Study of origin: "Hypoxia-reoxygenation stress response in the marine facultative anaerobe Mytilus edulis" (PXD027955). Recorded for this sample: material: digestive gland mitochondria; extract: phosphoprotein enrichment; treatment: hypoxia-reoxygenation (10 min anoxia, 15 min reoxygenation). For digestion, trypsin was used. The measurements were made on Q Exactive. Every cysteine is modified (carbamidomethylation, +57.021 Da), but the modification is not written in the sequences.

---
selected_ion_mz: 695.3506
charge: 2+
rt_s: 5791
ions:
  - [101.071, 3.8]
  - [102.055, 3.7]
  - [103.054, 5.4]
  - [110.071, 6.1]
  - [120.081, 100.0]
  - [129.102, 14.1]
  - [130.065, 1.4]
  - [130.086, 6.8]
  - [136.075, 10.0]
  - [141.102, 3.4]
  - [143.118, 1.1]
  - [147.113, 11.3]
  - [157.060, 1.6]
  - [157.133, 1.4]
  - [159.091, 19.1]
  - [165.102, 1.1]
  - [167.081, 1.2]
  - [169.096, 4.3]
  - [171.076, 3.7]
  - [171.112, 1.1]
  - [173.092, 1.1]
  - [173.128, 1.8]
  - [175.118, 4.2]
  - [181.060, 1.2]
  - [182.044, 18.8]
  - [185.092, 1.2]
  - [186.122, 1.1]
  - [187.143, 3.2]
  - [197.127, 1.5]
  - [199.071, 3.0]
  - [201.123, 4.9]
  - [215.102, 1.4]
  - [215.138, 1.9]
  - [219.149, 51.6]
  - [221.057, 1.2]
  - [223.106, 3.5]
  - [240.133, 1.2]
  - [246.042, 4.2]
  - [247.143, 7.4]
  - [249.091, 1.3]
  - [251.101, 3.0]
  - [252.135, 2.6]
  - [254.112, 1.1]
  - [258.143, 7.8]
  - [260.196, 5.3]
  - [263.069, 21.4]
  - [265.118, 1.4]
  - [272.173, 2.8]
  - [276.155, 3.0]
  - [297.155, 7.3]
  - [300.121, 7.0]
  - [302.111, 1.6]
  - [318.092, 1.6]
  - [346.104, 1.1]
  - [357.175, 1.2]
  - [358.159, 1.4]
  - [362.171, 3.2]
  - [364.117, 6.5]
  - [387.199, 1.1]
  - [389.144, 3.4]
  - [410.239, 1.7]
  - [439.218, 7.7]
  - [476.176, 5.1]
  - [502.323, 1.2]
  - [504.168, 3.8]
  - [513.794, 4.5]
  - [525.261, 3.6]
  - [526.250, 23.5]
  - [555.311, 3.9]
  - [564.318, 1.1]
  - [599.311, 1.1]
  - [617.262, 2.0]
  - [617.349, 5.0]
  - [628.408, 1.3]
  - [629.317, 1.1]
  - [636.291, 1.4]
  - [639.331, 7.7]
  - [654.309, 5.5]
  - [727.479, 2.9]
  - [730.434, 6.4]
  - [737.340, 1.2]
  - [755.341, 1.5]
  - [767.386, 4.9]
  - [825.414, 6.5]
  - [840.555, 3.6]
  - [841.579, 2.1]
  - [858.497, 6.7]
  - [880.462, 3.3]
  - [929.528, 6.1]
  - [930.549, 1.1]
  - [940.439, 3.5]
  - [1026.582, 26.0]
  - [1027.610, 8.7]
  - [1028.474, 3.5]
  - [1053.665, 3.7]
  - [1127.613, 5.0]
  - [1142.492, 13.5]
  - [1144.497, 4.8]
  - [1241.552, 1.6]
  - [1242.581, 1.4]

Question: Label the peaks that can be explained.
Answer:
mz,ion
147.11,y1
260.20,y2
502.32,y4
617.35,y5
730.43,y6
858.50,y7
929.53,y8
1026.58,y9
513.79,y9²⁺
564.32,y10²⁺
263.07,b2
364.12,b3
129.10,y1-H2O
130.09,y1-NH3
555.31,y10-H2O²⁺
629.32,y11-NH3²⁺
199.07,b2-CH4SO
300.12,b3-CH4SO
346.10,b3-H2O
755.34,b7-H2O
297.16,internal PAQ
357.18,internal QID
358.16,internal IDE
410.24,internal PAQI
654.31,internal PAQIDE
101.07,imm(Q)
102.06,imm(E)

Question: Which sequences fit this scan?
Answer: DM[Oxidation]TPAQIDEILK (confidence 0.99)
Probable second peptide in the scan: FVDSDWISYEK/2 at m/z 694.82, with b2 247.14, y2 276.16, b3 362.17, y3 439.22, y4 526.25, y5 639.33, y6 825.41, y7 940.44, y9 1142.49